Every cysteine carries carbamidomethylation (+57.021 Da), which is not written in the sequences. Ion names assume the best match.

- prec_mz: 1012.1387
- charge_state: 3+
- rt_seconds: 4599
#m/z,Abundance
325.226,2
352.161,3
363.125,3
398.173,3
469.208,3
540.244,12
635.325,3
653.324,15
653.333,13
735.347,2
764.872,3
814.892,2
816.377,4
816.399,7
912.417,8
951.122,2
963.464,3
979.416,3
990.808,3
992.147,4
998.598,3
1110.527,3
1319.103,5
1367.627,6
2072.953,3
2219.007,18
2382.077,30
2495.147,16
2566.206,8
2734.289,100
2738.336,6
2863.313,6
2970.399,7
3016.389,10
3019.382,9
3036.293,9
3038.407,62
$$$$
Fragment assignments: 2734.289 -> y24, 2382.077 -> y20, 2219.007 -> y19, 2495.147 -> y21, 653.324 -> b8, 540.244 -> b7, 2566.206 -> y22, 816.399 -> b9, 2863.313 -> y25, 1367.627 -> y24^2, 1319.103 -> y23^2, 398.173 -> b5, 990.808 -> prec-64^3, 635.325 -> b8-18, 469.208 -> b6, 963.464 -> b10, 735.347 -> y12^2
Call: GGGEPAAIYFDNSQTGWYLGM[Oxidation]DKDGQLK - fairly confident, 90%
Formula: C134H196N34O45S
From protein: Tail fiber protein (A0AB39AI84)
Precursor neutral mass: 3033.394 Da
Order not fixed by the main ion series: D11-G16, W17-K28

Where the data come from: Proteolysis: trypsin. MS instrument: timsTOF HT.